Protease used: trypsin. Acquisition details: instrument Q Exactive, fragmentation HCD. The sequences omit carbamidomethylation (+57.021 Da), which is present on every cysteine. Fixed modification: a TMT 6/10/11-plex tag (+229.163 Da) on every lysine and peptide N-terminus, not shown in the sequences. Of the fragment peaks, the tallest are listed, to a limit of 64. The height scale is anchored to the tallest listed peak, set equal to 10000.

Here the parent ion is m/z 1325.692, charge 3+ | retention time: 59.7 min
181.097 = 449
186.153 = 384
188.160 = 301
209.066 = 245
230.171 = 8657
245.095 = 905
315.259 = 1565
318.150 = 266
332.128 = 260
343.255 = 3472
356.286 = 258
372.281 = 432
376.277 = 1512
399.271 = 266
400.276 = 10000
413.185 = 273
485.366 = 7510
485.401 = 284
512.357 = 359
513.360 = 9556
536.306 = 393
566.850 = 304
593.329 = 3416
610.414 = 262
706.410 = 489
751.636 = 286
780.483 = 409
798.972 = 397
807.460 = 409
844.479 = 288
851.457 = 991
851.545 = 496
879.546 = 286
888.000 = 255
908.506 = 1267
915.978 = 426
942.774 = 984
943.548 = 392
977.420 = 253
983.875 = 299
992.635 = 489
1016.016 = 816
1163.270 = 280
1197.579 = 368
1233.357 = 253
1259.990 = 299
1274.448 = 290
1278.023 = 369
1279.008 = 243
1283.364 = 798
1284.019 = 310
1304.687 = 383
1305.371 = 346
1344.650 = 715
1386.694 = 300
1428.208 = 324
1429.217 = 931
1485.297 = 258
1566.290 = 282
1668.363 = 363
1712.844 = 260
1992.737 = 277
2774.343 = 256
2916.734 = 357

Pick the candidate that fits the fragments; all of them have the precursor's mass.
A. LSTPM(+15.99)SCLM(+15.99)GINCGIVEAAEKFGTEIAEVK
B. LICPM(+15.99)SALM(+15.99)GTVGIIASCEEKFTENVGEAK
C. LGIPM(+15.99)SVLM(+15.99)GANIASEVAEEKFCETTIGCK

C, which is LGIPM(+15.99)SVLM(+15.99)GANIASEVAEEKFCETTIGCK. The number of matched b and y ions is 2 for A, 2 for B and 19 for C.

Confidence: 0.99
Ions assigned: 230.171 cleaved tag | 245.095 internal PM(+15.99) | 315.259 a1 | 318.150 internal LM(+15.99)G | 332.128 internal PM(+15.99)S | 343.255 b1 | 372.281 a2 | 376.277 y1 | 400.276 b2 | 485.366 a3 | 513.360 b3 | 536.306 y2 | 593.329 y3 | 610.414 b4 | 706.410 y4 | 780.483 b6-CH4SO | 807.460 y5 | 844.479 b6 | 851.457 y10++ | 879.546 b7-CH4SO | 908.506 y6 | 915.978 y11++ | 943.548 b7 | 992.635 b8-CH4SO | 1016.016 y13++ | 1197.579 y8 | 1344.650 y9 | 1386.694 y21++ | 1566.290 y24++